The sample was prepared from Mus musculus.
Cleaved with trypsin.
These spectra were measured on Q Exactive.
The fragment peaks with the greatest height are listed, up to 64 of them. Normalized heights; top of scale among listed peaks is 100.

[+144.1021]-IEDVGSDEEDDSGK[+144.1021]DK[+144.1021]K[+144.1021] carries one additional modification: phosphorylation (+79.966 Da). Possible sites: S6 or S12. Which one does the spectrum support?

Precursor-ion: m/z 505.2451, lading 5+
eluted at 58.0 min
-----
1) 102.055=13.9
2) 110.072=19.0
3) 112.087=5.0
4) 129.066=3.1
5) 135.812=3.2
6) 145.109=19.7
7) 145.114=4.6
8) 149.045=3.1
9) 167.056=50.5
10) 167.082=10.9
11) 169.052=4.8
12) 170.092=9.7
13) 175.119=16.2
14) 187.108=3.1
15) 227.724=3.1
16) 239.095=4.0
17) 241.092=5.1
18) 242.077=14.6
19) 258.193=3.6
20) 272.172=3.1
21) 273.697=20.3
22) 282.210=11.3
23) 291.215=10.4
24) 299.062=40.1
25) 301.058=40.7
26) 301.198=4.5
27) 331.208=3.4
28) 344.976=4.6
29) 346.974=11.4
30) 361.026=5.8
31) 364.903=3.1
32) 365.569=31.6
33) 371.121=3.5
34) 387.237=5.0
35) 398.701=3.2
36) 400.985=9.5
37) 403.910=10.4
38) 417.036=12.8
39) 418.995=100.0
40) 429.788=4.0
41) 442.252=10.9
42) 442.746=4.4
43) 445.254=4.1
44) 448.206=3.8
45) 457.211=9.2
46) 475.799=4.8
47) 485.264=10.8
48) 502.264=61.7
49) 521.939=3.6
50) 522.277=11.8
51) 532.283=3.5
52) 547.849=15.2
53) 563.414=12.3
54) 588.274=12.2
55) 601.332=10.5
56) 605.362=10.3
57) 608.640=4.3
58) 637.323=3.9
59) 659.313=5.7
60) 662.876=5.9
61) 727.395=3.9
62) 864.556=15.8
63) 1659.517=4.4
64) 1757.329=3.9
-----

S6 fits y6^3 at 365.569, y8^3 at 442.252 and y6^2 at 547.849; the alternative, S12, fails to. The position is S6, as in [+144.1021]-IEDVGS[+79.9663]DEEDDSGK[+144.1021]DK[+144.1021]K[+144.1021].

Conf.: 99%
Peak annotations: 102.055 is E immonium, 145.109 is intact tag, 258.193 is b1, 273.697 is y2-17^2, 282.210 is y2^2, 291.215 is y1, 331.208 is y3-17^2, 365.569 is y6^3, 387.237 is b2, 403.910 is y7^3, 442.252 is y8^3, 445.254 is internal GK[+144.1021]D, 485.264 is y9^3, 502.264 is b3, 532.283 is internal DSGK[+144.1021], 547.849 is y6^2, 563.414 is y2, 601.332 is b4, 605.362 is y7^2, 662.876 is y8^2, 727.395 is y9^2